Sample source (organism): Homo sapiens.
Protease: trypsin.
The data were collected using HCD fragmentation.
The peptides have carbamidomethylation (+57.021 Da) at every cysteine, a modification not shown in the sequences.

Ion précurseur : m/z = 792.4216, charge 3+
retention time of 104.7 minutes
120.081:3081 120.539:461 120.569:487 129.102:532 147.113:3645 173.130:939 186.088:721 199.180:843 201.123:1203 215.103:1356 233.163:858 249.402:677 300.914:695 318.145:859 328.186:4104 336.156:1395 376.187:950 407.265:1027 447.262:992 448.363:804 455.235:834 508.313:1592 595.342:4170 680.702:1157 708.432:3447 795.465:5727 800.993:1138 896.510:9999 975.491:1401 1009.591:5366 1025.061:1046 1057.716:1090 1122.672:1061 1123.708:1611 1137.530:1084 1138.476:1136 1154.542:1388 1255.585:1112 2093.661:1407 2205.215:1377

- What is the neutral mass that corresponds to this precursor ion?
  That works out to 2374.243 Da: (m/z − 1.00728) × 3.

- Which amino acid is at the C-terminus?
  Lysine (K).

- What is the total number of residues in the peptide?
  The peptide has 21 residues.

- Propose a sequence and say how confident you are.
  VDLFMGQFSEVLLTSISTFIK
Chance of being right: 99%

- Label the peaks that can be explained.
  896.510 y8, 795.465 y7, 1009.591 y9, 595.342 y5, 328.186 b3, 147.113 y1, 708.432 y6, 120.081 immonium F, 508.313 y4, 336.156 internal STF, 215.103 b2, 201.123 internal SI, 1122.672 y10, 407.265 y3, 376.187 internal DLF, 173.130 internal SI-CO, 318.145 internal STF-H2O, 186.088 internal GQ, 129.102 y1-H2O

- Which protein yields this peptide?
  Hepatocyte growth factor receptor (MET, P08581), residues 427 to 447.

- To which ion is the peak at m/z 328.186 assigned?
  The ion at m/z 328.186 is b3, corresponding to the first 3 residues (VDL), charge 1+.

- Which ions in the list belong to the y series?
  y1, y3, y4, y5, y6, y7, y8, y9 and y10.

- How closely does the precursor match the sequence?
  Error in ppm: -2.7 (calculated m/z 792.4238).